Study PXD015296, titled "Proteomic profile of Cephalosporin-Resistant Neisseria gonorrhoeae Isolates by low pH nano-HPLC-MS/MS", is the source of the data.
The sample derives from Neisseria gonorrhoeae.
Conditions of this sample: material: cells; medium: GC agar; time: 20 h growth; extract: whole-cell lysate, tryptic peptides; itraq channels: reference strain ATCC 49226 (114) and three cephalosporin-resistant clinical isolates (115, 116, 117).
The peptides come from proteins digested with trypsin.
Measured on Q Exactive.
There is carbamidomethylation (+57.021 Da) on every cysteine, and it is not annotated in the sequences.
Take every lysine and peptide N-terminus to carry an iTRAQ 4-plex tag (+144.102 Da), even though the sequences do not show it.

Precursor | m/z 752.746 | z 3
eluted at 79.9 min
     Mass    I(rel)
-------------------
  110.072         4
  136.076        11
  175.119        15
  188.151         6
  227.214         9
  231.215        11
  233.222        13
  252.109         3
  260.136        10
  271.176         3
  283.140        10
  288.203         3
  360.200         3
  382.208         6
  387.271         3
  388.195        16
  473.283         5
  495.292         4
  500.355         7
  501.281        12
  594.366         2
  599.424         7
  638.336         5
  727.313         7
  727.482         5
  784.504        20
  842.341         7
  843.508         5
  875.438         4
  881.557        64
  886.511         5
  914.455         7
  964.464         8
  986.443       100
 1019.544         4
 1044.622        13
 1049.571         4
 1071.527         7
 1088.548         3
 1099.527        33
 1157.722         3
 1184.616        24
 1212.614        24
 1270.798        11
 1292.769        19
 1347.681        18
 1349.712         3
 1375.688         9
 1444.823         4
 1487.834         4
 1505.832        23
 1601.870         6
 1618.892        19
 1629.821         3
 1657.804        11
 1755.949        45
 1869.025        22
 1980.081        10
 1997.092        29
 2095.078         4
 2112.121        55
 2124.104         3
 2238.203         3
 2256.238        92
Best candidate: DQIHNPDLIYPGQVLVLR with a sodium ion in place of a proton (+21.982 Da); the site is not settled (0.90)
Neutral mass: 2255.216 Da
Fragment ions: Imm-H 110.072, Imm-Y 136.076, y1 175.119, int. HN 252.109, b1 260.136, y2-NH3 271.176, int. PGQ 283.140, y2 288.203, a2 360.200, int. PGQV 382.208, y3 387.271, b2 388.195, a3 473.283, int. PGQVL 495.292, y4 500.355, b3 501.281, y5 599.424, b4 638.336, y6 727.482, y7 784.504, y8 881.557, b7 986.443, y9 1044.622, a8 1071.527, b8 1099.527, a9 1184.616, b9 1212.614, y11 1270.798, y13-NH3 1487.834, y14-NH3 1601.870, y14 1618.892, a13 1629.821, b13 1657.804, y15 1755.949, y16 1869.025, y17-NH3 1980.081, y17 1997.092, parent 2256.238